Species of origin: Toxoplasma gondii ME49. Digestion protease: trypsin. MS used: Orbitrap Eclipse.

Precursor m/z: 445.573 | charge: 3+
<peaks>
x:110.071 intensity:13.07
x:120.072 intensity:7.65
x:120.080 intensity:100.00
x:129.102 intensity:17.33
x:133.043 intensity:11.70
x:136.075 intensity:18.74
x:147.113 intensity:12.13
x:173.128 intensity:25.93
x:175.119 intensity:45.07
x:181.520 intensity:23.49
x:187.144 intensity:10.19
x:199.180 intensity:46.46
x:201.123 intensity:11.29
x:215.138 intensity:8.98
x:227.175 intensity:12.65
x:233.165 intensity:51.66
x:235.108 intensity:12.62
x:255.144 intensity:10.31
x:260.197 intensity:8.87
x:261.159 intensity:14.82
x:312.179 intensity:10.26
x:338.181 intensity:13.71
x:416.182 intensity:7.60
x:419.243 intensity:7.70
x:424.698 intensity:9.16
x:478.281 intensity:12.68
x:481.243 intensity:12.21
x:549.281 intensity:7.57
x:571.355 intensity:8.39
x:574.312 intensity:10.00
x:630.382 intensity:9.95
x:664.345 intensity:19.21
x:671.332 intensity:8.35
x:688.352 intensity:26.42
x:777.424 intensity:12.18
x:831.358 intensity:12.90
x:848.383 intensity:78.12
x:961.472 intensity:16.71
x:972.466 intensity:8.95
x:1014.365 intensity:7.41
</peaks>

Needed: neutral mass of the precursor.
1333.697 Da, calculated as (m/z − 1.00728) × 3.

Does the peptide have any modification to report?
Yes. To be listed: carbamidomethylation on C5.

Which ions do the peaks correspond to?
175.119 [y1], 312.179 [y2], 574.312 [y4], 688.352 [y5], 848.383 [y6], 424.698 [y6²⁺], 961.472 [y7], 481.243 [y7²⁺], 261.159 [b2], 671.332 [y5-NH3], 831.358 [y6-NH3], 416.182 [y6-NH3²⁺], 233.165 [a2], 199.180 [int. II-CO], 227.175 [int. II], 110.071 [immonium H], 120.080 [immonium F], 133.043 [immonium C(cam)], 136.075 [immonium Y]

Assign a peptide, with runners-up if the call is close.
1) FIIIC[Carbamidomethyl]NYVHR (prob. 99%)

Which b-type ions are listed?
b2.

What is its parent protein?
Replication factor C subunit 2, putative (TGME49_237110, A0A125YUA5), residues 172 to 181.

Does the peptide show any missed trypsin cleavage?
There are none.

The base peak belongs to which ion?
m/z 120.080 = immonium F; the immonium ion of phenylalanine.